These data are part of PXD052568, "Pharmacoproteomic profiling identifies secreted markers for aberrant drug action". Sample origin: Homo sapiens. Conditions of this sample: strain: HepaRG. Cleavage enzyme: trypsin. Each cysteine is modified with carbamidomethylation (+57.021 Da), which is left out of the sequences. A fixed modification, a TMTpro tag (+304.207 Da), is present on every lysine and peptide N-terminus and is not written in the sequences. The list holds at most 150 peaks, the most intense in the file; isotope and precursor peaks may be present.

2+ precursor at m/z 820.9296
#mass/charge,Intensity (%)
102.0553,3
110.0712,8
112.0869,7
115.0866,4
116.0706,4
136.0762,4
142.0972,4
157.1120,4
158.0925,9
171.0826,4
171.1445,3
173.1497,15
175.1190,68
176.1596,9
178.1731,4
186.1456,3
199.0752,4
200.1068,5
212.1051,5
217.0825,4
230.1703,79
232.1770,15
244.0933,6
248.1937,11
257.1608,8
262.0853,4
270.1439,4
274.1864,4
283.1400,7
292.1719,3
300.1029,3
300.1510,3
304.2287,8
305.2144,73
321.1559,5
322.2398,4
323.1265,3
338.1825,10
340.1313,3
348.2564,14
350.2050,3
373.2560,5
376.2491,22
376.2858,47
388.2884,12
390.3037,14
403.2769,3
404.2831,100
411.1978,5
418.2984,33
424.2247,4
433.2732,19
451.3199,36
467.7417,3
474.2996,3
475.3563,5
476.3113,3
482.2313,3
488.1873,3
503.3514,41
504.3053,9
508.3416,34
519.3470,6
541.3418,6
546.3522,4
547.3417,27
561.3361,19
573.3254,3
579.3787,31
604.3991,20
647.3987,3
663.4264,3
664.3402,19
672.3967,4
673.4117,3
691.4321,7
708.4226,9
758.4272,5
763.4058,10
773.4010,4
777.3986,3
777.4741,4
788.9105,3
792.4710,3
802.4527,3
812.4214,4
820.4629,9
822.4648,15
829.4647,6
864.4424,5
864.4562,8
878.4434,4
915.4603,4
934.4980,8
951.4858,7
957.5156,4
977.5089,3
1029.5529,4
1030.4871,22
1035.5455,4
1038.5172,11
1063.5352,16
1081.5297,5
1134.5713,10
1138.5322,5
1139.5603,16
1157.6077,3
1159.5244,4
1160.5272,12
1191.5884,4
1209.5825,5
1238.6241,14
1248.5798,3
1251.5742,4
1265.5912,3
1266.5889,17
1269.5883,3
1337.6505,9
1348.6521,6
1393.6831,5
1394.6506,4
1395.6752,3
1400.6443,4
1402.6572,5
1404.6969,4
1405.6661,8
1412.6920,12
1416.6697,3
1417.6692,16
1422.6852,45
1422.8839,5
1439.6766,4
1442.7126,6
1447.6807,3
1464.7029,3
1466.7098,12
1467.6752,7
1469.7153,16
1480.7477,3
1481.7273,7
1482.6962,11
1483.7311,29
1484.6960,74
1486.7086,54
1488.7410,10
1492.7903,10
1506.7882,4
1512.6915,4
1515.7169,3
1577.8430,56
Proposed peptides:
1. AGACVTSESTVVR 99%
Formula: C61[13C]7H118N18[15N]2O24S | Protein's organism: Homo sapiens | Neutral mass: 1639.845 Da | Stretches of unproven order: none
Matched peaks: 305.2144 = whole tag | 175.1190 = y1 | 376.2491 = b1 | 561.3361 = y5 | 664.3402 = b4 | 433.2732 = b2 | 348.2564 = a1 | 763.4058 = b5 | 158.0925 = y1-17 | 504.3053 = b3 | 257.1608 = y2-17 | 864.4562 = b6 | 112.0869 = imm. R-17 | 951.4858 = b7 | 373.2560 = y3 | 274.1864 = y2 | 878.4434 = y8 | 812.4214 = p-17^2 | 102.0553 = imm. E | 1248.5798 = y12-17 | 476.3113 = a3 | 474.2996 = y4 | 777.3986 = y7 | 977.5089 = y9